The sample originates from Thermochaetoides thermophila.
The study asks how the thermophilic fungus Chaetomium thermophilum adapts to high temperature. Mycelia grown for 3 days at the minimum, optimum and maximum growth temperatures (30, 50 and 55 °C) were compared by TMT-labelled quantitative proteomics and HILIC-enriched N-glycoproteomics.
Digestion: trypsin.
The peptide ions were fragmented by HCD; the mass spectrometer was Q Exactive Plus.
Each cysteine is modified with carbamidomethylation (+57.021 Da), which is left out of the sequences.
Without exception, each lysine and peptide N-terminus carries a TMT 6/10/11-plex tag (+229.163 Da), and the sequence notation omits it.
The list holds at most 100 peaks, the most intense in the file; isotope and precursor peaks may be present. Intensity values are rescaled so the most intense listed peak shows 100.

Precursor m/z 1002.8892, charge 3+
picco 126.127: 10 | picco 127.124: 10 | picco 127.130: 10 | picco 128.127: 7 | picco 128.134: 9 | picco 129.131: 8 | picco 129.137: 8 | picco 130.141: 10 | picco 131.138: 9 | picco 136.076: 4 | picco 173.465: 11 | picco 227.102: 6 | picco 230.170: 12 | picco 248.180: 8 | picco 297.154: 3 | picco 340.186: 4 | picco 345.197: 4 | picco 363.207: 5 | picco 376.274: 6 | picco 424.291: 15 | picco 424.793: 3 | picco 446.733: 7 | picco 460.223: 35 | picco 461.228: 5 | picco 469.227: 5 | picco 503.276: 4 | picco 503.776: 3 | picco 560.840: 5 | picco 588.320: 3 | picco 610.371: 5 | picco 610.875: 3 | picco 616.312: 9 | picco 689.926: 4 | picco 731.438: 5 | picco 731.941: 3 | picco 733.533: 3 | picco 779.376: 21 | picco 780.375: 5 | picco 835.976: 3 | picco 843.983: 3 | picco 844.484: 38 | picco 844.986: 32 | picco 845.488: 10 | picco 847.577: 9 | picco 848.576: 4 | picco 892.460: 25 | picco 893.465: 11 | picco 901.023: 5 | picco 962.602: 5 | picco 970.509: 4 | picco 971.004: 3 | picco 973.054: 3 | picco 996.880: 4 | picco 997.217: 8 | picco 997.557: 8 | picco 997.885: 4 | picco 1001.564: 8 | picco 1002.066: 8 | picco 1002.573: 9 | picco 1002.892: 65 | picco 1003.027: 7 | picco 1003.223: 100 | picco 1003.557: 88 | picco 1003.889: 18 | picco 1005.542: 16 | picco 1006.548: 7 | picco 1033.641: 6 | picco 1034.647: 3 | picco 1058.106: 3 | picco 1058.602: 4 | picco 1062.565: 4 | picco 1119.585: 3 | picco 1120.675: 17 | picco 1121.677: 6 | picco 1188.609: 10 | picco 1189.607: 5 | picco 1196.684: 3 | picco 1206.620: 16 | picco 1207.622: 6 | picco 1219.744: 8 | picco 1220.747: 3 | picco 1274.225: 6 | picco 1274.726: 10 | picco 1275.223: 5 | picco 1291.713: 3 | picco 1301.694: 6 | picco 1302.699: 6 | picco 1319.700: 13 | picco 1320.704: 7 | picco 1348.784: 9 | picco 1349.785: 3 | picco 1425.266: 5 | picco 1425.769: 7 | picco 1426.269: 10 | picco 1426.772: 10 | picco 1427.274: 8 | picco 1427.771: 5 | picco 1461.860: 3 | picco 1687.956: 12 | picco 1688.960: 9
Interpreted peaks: 376.274 y(1); 733.533 y(2); 847.577 y(3); 424.291 y(3)^2; 962.602 y(4); 1033.641 y(5); 1120.675 y(6); 560.840 y(6)^2; 1219.744 y(7); 610.371 y(7)^2; 1348.784 y(8); 1461.860 y(9); 731.438 y(9)^2; 1687.956 y(11); 844.484 y(11)^2; 901.023 y(12)^2; 973.054 y(14)^2; 1058.106 y(16)^2; 1274.225 y(20)^2; 345.197 b(1); 460.223 b(2); 616.312 b(4); 779.376 b(5); 892.460 b(6); 1005.542 b(7); 1062.565 b(8); 1119.585 b(9); 1206.620 b(10); 1319.700 b(11); 835.976 y(11)-17^2; 1188.609 b(10)-18; 1301.694 b(11)-18; 588.320 a(4); 1291.713 a(11); 996.880 prec-18^3; 1002.892 prec^3; 227.102 int PE; 340.186 int IPE; 469.227 int PEIE; 136.076 imm. Y; 230.170 whole tag; 126.127 tag reporter; 127.124 tag reporter; 127.130 tag reporter; 128.127 tag reporter; 128.134 tag reporter; 129.131 tag reporter; 129.137 tag reporter; 130.141 tag reporter; 131.138 tag reporter; 424.793 y(3)^2 iso1; 461.228 b(2) iso1; 610.875 y(7)^2 iso1; 731.941 y(9)^2 iso1; 780.375 b(5) iso1; 844.986 y(11)^2 iso1; 845.488 y(11)^2 iso2; 848.576 y(3) iso1; 893.465 b(6) iso1; 997.217 prec-18^3 iso1; 997.557 prec-18^3 iso2; 997.885 prec-18^3 iso3; 1003.223 prec^3 iso1; 1003.557 prec^3 iso2; 1003.889 prec^3 iso3; 1006.548 b(7) iso1; 1034.647 y(5) iso1; 1058.602 y(16)^2 iso1; 1121.677 y(6) iso1; 1189.607 b(10)-18 iso1; 1207.622 b(10) iso1; 1220.747 y(7) iso1; 1274.726 y(20)^2 iso1; 1275.223 y(20)^2 iso2; 1302.699 b(11)-18 iso1; 1320.704 b(11) iso1; 1349.785 y(8) iso1; 1688.960 y(11) iso1
Assignment: DN[Deamidated]GVYLIGGSIPEIEVSADNKK
Posterior probability: 0.99
Other candidates: -
PTMs: deamidation on N2; Formula: C125[13C]12H223N28[15N]3O43; Precursor mass error: -2.4 ppm; Explained intensity: 87%; Backbone bonds with an ion: 19 of 21; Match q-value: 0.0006; Stretches of unproven order: G3-V4, P12-E13